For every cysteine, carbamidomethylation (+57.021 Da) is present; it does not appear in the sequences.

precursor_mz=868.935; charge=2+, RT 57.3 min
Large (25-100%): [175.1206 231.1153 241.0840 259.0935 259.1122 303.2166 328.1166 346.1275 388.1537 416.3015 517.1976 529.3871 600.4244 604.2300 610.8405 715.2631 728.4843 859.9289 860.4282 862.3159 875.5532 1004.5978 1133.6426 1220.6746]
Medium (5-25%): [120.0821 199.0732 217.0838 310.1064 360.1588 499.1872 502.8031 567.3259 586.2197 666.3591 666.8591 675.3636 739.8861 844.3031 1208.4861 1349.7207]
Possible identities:
- [Gln->pyro-Glu]-QFEESEEFQALLKR (confident, 99%)
Calculated monoisotopic mass: 1735.8417 Da
Backbone bonds with an ion: 12 of 13
Source protein: BMP/retinoic acid-inducible neural-specific protein 2 (BRINP2, Q9C0B6)
Species: Homo sapiens
Observed mass: 1735.855 Da
Residues whose order the peaks leave open: Q1-F2
Matched peaks: 120.08 is immonium F, 175.12 is y1, 199.07 is internal ES-H2O, 217.08 is internal ES, 231.12 is a2, 241.08 is internal EE-H2O, 259.09 is internal EE, 259.11 is b2, 303.22 is y2, 328.12 is internal EES-H2O, 346.13 is internal EES, 360.16 is a3, 388.15 is b3, 416.30 is y3, 499.19 is b4-H2O, 502.80 is y8²⁺, 517.20 is b4, 529.39 is y4, 567.33 is y9²⁺, 586.22 is b5-H2O, 600.42 is y5, 604.23 is b5, 610.84 is y10²⁺, 666.36 is y11-H2O²⁺, 666.86 is y11-H2O²⁺ M+1, 675.36 is y11²⁺, 715.26 is b6-H2O, 728.48 is y6, 739.89 is y12²⁺, 844.30 is b7-H2O, 859.93 is precursor-H2O²⁺, 860.43 is precursor-NH3²⁺, 862.32 is b7, 875.55 is y7, 1004.60 is y8, 1133.64 is y9, 1208.49 is b10, 1220.67 is y10, 1349.72 is y11

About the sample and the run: The specimen is from Homo sapiens. Protein cleavage by trypsin. The peptide ions were fragmented by HCD.